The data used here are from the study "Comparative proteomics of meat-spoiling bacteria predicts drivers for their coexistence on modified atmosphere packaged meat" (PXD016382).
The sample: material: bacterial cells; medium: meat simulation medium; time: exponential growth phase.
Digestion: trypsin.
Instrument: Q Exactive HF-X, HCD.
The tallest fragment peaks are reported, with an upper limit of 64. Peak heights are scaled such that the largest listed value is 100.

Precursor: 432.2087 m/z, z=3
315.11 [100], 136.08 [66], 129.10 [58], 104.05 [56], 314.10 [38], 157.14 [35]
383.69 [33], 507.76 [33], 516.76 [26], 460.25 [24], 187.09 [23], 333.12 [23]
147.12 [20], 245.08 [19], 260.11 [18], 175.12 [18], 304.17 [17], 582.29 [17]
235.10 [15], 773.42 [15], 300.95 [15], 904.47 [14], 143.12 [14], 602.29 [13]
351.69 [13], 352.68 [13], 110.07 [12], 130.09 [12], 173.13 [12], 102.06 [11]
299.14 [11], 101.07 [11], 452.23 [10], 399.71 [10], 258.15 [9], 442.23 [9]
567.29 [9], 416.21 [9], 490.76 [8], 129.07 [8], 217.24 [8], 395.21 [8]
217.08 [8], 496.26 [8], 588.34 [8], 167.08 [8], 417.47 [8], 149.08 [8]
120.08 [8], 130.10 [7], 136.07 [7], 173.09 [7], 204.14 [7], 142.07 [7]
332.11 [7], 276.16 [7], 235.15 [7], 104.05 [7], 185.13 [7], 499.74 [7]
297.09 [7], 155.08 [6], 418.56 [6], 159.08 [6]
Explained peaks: imm. Q 101.07 | imm. E 102.06 | imm. M 104.05 | y1-H2O 129.10 | y1-NH3 130.09 | y1 147.12 | y3-H2O++ 173.09 | a2 235.10 | b2-H2O 245.08 | y2-H2O 258.15 | y2 276.16 | y4-H2O 442.23 | y4 460.25 | y9-H2O++ 507.76 | y10++ 582.29 | y5 588.34 | y7 773.42 | y8 904.47
First choice: MMQMGQKPSEK (confidence 0.99)
Molecular formula: C52H91N15O17S3
Monoisotopic mass: 1293.5879 Da
Precursor error: +12.6 ppm
Explained intensity: 33%
Bonds covered: 7 of 10
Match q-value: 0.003
Residues whose order the peaks leave open: M2-Q3, G5-Q6, P8-S9